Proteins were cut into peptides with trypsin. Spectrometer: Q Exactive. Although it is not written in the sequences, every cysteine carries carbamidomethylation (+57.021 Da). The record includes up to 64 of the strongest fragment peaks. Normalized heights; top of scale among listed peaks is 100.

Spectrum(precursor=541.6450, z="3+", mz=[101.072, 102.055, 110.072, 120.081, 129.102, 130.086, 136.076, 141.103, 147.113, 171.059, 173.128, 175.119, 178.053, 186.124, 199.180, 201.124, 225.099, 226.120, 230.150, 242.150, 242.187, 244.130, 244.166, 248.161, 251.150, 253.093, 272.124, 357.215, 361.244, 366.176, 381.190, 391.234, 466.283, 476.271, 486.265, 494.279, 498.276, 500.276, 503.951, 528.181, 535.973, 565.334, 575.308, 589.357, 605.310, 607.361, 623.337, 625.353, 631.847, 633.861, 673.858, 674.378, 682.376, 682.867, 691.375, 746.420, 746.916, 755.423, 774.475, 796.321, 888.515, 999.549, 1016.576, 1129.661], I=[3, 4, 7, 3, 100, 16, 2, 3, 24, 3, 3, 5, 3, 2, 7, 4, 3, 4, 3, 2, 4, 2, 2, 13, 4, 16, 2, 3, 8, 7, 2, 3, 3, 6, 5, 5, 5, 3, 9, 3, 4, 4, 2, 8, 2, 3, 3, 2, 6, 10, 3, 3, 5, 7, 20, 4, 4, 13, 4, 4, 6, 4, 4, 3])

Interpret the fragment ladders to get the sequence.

The 3+ precursor ion, m/z 541.6450, has neutral mass 1621.913 Da.

In the y series, reading runs from the C-terminus and begins at water plus a proton (19.018):
y1 147.113: +128.095 = K
y2 248.161: +101.048 = T
y3 361.244: +113.083 = L/I
y4 476.271: +115.027 = D
y5 589.357: +113.086 = L/I
y7 774.475: +185.118 = a gap consistent with G + K
y8 888.515: +114.040 = N
y9 1016.576: +128.061 = Q
y10 1129.661: +113.085 = L/I
Step from the last y ion to MH+: 493.26 = a stretch of undetermined residues

b series (read from the N-terminus; start 1.007, a proton):
b2 242.187: +241.180 = a gap consistent with K + L/I
b3 357.215: +115.028 = D
b5 607.361: +250.146 = a gap consistent with H + L/I

Across the two ladders, b 357.215 to the complement of y 1129.661: 137.05 = H

That gives <gap 241.180>DHLQN<gap 185.118>LDLTK; these steps do not settle the rest. L is written for L/I.

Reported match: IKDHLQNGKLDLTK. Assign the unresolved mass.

IK weighs 241.179, for the gap of 241.180.
GK weighs 185.116, for the gap of 185.118.
Whole peptide: calculated 1621.915 Da, measured 1621.913.

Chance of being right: 99%
Ion assignments: 101.072 [imm. Q] | 110.072 [imm. H] | 129.102 [y1-H2O] | 130.086 [y1-NH3] | 147.113 [y1] | 186.124 [internal GK] | 225.099 [internal DH-CO] | 230.150 [y2-H2O] | 242.150 [internal LQ] | 242.187 [b2] | 244.130 [internal KD] | 248.161 [y2] | 251.150 [internal HL] | 253.093 [internal DH] | 357.215 [b3] | 361.244 [y3] | 366.176 [internal DHL] | 381.190 [internal KDH] | 476.271 [y4] | 500.276 [y9-NH3++] | 503.951 [y13+++] | 535.973 [precursor-NH3+++] | 565.334 [y10++] | 589.357 [y5] | 607.361 [b5] | 623.337 [b11-NH3++] | 625.353 [y11-NH3++] | 631.847 [b11++] | 633.861 [y11++] | 682.376 [y12-H2O++] | 682.867 [y12-NH3++] | 691.375 [y12++] | 746.420 [y13-H2O++] | 746.916 [y13-NH3++] | 755.423 [y13++] | 774.475 [y7] | 888.515 [y8] | 999.549 [y9-NH3] | 1016.576 [y9] | 1129.661 [y10]